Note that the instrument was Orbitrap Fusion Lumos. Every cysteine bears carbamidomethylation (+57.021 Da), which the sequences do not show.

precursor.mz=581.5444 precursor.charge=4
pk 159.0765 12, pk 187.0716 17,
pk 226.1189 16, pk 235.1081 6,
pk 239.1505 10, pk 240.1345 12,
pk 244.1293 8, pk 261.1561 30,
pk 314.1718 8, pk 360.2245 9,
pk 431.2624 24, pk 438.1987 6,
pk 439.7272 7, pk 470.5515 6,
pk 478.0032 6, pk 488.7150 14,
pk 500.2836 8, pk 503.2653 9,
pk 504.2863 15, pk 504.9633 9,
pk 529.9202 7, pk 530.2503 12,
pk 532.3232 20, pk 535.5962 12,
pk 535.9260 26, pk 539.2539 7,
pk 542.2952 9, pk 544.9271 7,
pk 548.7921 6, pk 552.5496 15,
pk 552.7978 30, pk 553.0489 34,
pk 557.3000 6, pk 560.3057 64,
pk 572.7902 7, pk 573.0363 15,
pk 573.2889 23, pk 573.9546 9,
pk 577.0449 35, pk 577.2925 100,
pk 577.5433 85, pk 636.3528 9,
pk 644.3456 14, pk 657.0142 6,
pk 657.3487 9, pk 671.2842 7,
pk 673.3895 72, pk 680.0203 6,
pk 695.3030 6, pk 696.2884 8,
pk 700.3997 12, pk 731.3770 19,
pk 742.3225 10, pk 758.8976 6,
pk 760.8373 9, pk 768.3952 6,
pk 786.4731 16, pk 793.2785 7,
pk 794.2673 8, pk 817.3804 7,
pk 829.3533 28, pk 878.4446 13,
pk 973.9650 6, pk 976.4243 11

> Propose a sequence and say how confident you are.
#1 QKS(ph)EEELKDKNQLLEAVNK - 0.99

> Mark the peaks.
261.1561	y_2
360.2245	y_3
431.2624	y_4
560.3057	y_5
673.3895	y_6
786.4731	y_7
636.3528	y_11^2
700.3997	y_12^2
504.9633	y_13^3
470.5515	b_11^3
244.1293	y_2-NH3
542.2952	y_5-H2O
239.1505	b_2-H2O
240.1345	b_2-NH3
793.2785	b_6-H2O
794.2673	b_6-NH3
760.8373	b_12-NH3^2
817.3804	b_13-NH3^2
973.9650	b_16-NH3^2
577.0449	precursor-H2O^4
577.2925	precursor-NH3^4
314.1718	internal-LEA
577.5433	precursor-NH3^4+i

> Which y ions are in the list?
y2, y3, y4, y5, y6, y7, y11, y12 and y13.

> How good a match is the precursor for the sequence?
Calculation gives m/z 581.5440, hence an error of +0.7 ppm.

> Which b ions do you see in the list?
b11.

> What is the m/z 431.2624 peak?
What appears at m/z 431.2624 is y_4, namely the last 4 residues (AVNK), charge 1+.